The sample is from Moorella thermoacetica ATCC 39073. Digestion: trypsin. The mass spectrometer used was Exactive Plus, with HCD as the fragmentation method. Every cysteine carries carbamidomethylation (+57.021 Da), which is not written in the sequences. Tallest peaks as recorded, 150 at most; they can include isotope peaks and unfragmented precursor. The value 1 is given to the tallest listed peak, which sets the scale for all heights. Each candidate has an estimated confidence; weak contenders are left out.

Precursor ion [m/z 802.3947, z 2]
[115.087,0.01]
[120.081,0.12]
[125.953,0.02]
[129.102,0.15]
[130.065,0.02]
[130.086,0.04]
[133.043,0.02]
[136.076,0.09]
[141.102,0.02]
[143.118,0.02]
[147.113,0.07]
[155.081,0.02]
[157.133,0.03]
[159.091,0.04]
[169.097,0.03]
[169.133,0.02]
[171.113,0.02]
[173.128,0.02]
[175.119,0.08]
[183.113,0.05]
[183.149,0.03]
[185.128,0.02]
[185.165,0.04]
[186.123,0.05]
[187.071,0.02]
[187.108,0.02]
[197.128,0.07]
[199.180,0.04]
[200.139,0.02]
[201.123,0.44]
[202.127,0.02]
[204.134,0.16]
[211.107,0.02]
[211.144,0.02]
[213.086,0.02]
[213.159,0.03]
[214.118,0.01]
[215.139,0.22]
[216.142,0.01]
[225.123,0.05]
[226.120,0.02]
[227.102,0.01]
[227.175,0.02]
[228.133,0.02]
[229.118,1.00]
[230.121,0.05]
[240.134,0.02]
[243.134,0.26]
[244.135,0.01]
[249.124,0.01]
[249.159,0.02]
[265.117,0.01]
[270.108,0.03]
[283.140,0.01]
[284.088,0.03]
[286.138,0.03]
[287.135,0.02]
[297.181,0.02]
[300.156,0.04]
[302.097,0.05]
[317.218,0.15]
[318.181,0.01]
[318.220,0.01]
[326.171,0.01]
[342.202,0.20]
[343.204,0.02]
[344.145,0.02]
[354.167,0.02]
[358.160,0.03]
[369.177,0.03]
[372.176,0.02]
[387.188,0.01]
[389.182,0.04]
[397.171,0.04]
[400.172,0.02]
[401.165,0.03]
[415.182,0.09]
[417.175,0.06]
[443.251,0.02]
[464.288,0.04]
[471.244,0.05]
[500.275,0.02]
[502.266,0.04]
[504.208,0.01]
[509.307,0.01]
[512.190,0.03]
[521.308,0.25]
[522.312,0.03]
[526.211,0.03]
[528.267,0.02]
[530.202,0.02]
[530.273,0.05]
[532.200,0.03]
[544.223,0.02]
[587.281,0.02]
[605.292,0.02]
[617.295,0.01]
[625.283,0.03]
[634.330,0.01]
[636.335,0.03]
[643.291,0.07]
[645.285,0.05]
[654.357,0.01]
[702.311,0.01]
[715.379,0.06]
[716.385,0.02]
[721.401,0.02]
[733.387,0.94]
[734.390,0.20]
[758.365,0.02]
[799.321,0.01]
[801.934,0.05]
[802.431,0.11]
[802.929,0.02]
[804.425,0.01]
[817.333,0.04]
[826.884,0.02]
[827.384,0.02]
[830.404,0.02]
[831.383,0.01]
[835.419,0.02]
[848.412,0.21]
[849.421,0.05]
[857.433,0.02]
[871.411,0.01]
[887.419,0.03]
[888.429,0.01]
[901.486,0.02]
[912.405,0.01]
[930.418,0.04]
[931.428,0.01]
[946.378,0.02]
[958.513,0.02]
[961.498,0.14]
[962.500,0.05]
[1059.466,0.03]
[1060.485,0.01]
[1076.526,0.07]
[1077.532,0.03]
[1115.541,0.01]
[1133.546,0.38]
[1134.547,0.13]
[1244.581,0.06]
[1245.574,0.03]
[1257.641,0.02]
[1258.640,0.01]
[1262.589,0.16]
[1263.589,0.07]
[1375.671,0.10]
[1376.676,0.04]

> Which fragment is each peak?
[(147.11, "y1 +K"), (204.13, "y2 +G"), (317.22, "y3 +L"), (464.29, "y4 +F"), (521.31, "y5 +G"), (636.34, "y6 +D"), (733.39, "y7 +P"), (848.41, "y8 +D"), (961.50, "y9 +L"), (1076.53, "y10 +D"), (1133.55, "y11 +G"), (1262.59, "y12 +E"), (1375.67, "y13 +L"), (229.12, "b2 +VE"), (342.20, "b3 +L"), (471.24, "b4 +E"), (528.27, "b5 +G"), (643.29, "b6 +D"), (871.41, "b8 +LD"), (129.10, "y1-H2O"), (130.09, "y1-NH3"), (186.12, "y2-H2O"), (187.11, "y2-NH3"), (715.38, "y7-H2O"), (830.40, "y8-H2O"), (831.38, "y8-NH3"), (1115.54, "y11-H2O"), (1244.58, "y12-H2O"), (211.11, "b2-H2O"), (625.28, "b6-H2O"), (201.12, "a2"), (443.25, "a4"), (500.28, "a5"), (143.12, "internal LG-CO"), (171.11, "internal LG"), (187.07, "internal EG"), (213.09, "internal DP"), (215.14, "internal EL-CO"), (225.12, "internal EL-H2O"), (243.13, "internal EL"), (270.11, "internal PDG"), (284.09, "internal EGD-H2O"), (286.14, "internal GDL"), (300.16, "internal LEG"), (302.10, "internal EGD"), (318.18, "internal GFL"), (326.17, "internal LDP"), (344.15, "internal DLD"), (354.17, "internal ELE-H2O"), (372.18, "internal ELE"), (401.17, "internal GDLD"), (415.18, "internal LEGD"), (417.18, "internal PDGF"), (587.28, "internal PDGFLG"), (120.08, "F immonium"), (202.13, "a2 isotope"), (216.14, "internal EL-CO isotope"), (230.12, "b2 isotope"), (244.14, "internal EL isotope"), (318.22, "y3 isotope"), (343.20, "b3 isotope"), (522.31, "y5 isotope"), (716.39, "y7-H2O isotope"), (734.39, "y7 isotope"), (849.42, "y8 isotope"), (962.50, "y9 isotope"), (1077.53, "y10 isotope"), (1134.55, "y11 isotope"), (1245.57, "y12-H2O isotope"), (1263.59, "y12 isotope"), (1376.68, "y13 isotope")]

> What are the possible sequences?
{"VELEGDLDPDGFLGK": "high, 99%"}

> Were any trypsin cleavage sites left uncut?
None present.